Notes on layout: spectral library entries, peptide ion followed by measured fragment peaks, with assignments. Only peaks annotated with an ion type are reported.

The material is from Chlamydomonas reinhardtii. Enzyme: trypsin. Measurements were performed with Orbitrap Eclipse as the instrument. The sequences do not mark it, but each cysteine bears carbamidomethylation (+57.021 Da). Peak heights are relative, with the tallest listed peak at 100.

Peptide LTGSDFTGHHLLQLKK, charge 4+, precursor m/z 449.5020
159.076 (24.0) = internal TG, 187.144 (59.0) = a(2), 215.139 (61.3) = b(2), 275.208 (37.7) = y(2), 388.291 (24.4) = y(3), 492.293 (23.8) = internal HLLQ,
508.616 (31.3) = y(13)^3+, 516.349 (21.5) = y(4), 527.623 (60.8) = y(14)^3+, 527.957 (80.9) = y(14)^3+ isotope, 537.333 (44.8) = y(9)^2+, 561.306 (71.3) = y(15)^3+,
587.856 (100.0) = y(10)^2+, 629.435 (31.6) = y(5), 652.386 (25.0) = y(11)-H2O^2+, 661.391 (90.8) = y(11)^2+, 718.904 (62.7) = y(12)^2+, 742.520 (27.3) = y(6),
762.419 (56.2) = y(13)^2+, 762.923 (60.3) = y(13)^2+ isotope, 790.931 (68.3) = y(14)^2+, 879.579 (29.5) = y(7)
Probability: 99%